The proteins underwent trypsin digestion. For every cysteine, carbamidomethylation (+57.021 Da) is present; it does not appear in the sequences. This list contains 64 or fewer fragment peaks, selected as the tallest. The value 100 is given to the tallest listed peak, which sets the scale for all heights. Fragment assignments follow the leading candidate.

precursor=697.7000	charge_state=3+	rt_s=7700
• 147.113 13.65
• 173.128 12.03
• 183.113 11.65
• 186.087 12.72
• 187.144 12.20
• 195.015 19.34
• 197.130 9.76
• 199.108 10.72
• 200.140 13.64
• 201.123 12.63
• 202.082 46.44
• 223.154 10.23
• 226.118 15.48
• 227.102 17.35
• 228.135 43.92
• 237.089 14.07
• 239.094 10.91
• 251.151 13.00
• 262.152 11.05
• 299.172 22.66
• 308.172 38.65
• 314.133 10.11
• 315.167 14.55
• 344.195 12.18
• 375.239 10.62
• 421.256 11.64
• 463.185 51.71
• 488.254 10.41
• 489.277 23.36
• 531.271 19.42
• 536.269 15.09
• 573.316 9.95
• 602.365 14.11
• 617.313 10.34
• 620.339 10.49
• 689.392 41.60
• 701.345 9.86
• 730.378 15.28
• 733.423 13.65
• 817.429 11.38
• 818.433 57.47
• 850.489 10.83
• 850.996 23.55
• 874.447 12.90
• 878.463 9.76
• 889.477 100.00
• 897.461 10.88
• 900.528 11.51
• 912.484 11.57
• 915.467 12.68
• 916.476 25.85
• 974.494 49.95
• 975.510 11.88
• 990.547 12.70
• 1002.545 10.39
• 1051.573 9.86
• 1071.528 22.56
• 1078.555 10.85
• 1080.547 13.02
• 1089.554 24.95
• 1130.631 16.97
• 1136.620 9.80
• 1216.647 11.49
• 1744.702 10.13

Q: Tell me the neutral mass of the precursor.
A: The expression (m/z − 1.00728) × 3 evaluates to 2090.078 Da.

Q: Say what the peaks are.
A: y2 at 262.152 | y3 at 375.239 | y4 at 489.277 | y5 at 602.365 | y6 at 689.392 | y7 at 818.433 | y8 at 889.477 | y9 at 1002.545 | b5 at 617.313 | b6 at 730.378 | b7 at 817.429 | b8 at 874.447 | b10 at 1089.554 | b17²⁺ at 915.467 | y17-NH3²⁺ at 916.476 | b2-NH3 at 226.118 | b10-H2O at 1071.528 | b10-H2O²⁺ at 536.269 | internal SLN at 315.167 | internal PNYI at 488.254

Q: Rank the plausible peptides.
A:
* NKPNYISGQSIAESLNISR (secure, 99%)

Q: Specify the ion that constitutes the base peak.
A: The identity of the m/z 889.477 peak is y8: the last 8 residues (AESLNISR), charge 1+.